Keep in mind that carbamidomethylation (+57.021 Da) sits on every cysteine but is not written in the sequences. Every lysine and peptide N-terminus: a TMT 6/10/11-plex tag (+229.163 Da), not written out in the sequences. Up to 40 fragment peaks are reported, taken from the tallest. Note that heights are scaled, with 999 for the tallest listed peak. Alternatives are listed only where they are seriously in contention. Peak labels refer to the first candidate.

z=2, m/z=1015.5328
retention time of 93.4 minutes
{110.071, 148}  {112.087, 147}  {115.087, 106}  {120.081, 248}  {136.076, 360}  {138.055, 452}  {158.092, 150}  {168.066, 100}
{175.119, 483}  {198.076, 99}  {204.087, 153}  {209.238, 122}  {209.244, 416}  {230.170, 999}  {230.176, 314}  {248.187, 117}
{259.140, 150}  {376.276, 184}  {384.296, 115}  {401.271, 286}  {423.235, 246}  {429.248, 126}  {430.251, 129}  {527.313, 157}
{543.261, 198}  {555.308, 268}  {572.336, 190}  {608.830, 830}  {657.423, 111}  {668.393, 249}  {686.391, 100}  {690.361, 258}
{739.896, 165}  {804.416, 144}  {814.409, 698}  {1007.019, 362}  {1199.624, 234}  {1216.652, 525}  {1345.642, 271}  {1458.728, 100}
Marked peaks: {"112.087": "Imm-R-NH3", "120.081": "Imm-F", "136.076": "Imm-Y", "158.092": "y1-NH3", "175.119": "y1", "230.170": "cleaved tag", "259.140": "y2-NH3", "423.235": "y3", "555.308": "b3-NH3", "572.336": "b3", "608.830": "b9(2+)", "668.393": "b4-NH3", "690.361": "b10(2+)", "739.896": "b11(2+)", "804.416": "b12(2+)", "814.409": "y6", "1007.019": "prec-NH3(2+)", "1199.624": "b9-NH3", "1216.652": "b9", "1345.642": "y11", "1458.728": "y12"}
Candidate: GRELPTAFDYVEFTR [very high, 99%]
Mods: only the fixed ones
Chemical formula: C90[13C]4H141N22[15N]O27
Precursor error: +1.9 ppm
Intensity explained: 67%
Protein match: Spectrin alpha chain, non-erythrocytic 1 (SPTAN1, Q13813)
Position in protein: 2453-2467
Precursor neutral mass: 2029.051 Da

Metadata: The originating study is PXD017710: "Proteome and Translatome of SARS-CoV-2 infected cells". Source species: Homo sapiens. The proteins underwent trypsin digestion. Instrument = Q Exactive HF; fragmentation = HCD.